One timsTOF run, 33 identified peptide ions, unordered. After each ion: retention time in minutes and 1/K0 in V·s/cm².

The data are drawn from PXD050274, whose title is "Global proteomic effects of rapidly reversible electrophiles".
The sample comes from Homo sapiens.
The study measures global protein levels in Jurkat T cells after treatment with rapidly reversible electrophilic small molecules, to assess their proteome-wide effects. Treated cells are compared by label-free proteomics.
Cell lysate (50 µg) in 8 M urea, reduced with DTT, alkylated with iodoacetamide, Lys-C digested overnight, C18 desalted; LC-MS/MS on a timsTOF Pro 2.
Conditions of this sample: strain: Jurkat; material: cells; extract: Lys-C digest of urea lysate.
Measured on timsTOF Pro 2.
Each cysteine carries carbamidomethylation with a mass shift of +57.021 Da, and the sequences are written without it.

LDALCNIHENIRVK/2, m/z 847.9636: 26.8 min, 1/K0 1.128
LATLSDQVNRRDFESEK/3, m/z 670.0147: 24.1 min, 1/K0 0.931
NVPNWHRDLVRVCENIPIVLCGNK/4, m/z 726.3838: 36.3 min, 1/K0 0.918
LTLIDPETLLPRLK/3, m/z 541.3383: 45.3 min, 1/K0 0.833
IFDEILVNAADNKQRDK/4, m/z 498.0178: 30.6 min, 1/K0 0.786
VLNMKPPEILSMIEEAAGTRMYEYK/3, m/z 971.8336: 49.0 min, 1/K0 1.169
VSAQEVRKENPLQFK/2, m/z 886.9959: 24.7 min, 1/K0 1.142
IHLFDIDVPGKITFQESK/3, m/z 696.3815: 39.9 min, 1/K0 0.944
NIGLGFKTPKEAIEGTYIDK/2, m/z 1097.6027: 32.7 min, 1/K0 1.250
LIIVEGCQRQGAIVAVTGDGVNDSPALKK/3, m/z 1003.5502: 31.8 min, 1/K0 1.223
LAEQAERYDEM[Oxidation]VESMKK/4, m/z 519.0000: 23.6 min, 1/K0 0.814
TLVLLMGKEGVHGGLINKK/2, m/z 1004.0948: 29.2 min, 1/K0 1.260
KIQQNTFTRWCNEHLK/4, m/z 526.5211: 24.1 min, 1/K0 0.792
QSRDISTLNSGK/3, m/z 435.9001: 16.1 min, 1/K0 0.744
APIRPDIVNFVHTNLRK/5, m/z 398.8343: 31.1 min, 1/K0 0.769
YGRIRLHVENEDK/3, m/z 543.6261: 18.6 min, 1/K0 0.828
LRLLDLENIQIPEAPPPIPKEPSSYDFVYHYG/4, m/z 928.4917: 46.2 min, 1/K0 1.116
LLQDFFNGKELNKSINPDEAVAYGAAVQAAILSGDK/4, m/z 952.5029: 48.6 min, 1/K0 1.188
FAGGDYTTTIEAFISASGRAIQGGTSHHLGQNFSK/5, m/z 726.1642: 45.0 min, 1/K0 0.958
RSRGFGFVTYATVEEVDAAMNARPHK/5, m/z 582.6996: 36.1 min, 1/K0 0.884
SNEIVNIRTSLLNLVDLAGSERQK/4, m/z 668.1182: 46.5 min, 1/K0 0.918
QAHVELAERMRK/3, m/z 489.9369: 16.6 min, 1/K0 0.766
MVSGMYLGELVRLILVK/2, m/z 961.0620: 55.0 min, 1/K0 1.247
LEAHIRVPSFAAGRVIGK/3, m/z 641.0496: 29.9 min, 1/K0 0.944
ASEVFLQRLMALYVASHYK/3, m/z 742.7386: 44.6 min, 1/K0 1.009
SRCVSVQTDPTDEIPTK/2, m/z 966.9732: 23.9 min, 1/K0 1.126
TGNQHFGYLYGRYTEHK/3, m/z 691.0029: 23.2 min, 1/K0 0.930
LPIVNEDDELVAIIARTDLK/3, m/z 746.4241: 46.7 min, 1/K0 1.015
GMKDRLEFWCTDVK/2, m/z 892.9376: 31.5 min, 1/K0 1.125
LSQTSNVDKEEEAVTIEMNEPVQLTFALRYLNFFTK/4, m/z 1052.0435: 54.0 min, 1/K0 1.022
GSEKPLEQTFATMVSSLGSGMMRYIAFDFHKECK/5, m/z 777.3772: 53.7 min, 1/K0 0.977
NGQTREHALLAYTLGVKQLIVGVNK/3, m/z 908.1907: 38.1 min, 1/K0 1.144
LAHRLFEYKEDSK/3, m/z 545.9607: 20.0 min, 1/K0 0.824